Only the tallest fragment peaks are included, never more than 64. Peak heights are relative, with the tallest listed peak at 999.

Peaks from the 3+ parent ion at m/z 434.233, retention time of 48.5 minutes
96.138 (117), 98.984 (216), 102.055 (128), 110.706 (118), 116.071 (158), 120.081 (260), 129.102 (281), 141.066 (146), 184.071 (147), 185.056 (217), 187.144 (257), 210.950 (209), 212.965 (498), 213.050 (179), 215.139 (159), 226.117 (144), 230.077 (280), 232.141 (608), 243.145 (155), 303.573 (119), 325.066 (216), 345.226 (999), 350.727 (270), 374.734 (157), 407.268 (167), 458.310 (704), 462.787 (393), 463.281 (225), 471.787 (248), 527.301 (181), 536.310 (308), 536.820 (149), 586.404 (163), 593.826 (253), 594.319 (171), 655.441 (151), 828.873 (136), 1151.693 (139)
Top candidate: NDEELNKLLGR (prob. 99%)
Modifications: none
Formula: C54H93N17O20
Bonds covered: 9 of 10
Explained peaks:
96.138 117 unknown
98.984 216 unknown
102.055 128 immonium E
110.706 118 unknown
116.071 158 unknown
120.081 260 unknown
129.102 281 unknown
141.066 146 unknown
184.071 147 unknown
185.056 217 unknown
187.144 257 unknown
210.950 209 unknown
212.965 498 unknown
213.050 179 b2-NH3
215.139 159 unknown
226.117 144 unknown
230.077 280 b2
232.141 608 y2
243.145 155 NK internal
303.573 119 unknown
325.066 216 unknown
345.226 999 y3
350.727 270 y6^2+
374.734 157 unknown
407.268 167 y7^2+
458.310 704 y4
462.787 393 y8-H2O^2+
463.281 225 y8-NH3^2+
471.787 248 y8^2+
527.301 181 y9-H2O^2+
536.310 308 y9^2+
536.820 149 unknown
586.404 163 y5
593.826 253 y10^2+
594.319 171 unknown
655.441 151 unknown
828.873 136 unknown
1151.693 139 unknown

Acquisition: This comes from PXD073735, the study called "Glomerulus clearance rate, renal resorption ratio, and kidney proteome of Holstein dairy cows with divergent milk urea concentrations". The sample was taken from Bos taurus. Sample details: strain: German Holstein; material: kidney cortex and medulla; medium: total mixed ration, 15% crude protein. Digested with trypsin. Instrument | Q Exactive HF.